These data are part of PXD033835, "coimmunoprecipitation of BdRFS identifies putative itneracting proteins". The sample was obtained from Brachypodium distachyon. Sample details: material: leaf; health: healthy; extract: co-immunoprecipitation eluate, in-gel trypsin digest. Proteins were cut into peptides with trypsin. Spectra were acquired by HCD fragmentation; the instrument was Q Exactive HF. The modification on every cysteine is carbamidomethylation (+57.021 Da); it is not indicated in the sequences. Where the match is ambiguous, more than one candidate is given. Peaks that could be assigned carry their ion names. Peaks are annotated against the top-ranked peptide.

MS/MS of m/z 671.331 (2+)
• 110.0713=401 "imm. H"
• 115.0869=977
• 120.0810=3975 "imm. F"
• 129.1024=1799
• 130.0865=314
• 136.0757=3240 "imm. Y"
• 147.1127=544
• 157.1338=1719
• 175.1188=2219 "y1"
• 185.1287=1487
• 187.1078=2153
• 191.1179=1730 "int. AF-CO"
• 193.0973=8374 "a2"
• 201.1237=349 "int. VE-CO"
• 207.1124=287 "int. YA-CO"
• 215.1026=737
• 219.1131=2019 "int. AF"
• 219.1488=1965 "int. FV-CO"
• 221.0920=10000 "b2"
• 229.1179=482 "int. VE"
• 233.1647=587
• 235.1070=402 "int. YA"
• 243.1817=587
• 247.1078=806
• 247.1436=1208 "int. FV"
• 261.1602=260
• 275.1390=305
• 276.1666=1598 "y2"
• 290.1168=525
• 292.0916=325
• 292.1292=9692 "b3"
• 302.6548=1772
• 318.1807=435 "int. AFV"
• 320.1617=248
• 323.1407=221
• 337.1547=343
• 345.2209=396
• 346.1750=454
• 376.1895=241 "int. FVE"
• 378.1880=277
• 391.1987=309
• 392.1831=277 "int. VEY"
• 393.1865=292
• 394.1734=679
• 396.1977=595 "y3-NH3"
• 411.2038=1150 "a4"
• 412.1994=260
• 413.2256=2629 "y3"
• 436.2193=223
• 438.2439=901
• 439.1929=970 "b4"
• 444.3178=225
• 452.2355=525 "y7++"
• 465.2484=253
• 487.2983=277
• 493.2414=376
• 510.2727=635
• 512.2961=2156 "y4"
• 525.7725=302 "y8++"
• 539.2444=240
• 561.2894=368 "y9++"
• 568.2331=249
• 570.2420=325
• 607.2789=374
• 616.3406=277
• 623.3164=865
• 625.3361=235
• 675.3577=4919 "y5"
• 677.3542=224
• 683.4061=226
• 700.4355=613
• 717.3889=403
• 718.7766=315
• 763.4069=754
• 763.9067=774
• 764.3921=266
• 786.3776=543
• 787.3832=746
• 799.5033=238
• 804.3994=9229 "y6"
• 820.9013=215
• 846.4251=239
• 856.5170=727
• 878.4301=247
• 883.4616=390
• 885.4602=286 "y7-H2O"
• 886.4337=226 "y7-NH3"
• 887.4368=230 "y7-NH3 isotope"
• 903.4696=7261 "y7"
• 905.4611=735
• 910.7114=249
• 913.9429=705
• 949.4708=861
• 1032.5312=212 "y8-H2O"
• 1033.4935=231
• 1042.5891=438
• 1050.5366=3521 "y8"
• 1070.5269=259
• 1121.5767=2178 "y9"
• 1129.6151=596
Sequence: GYAFVEYVHTR
Confidence: very strong
Modified residues: none
Molecular formula: C63H88N16O17
Intensity explained: 71%
Taxon: Brachypodium distachyon
Observed mass: 1340.647 Da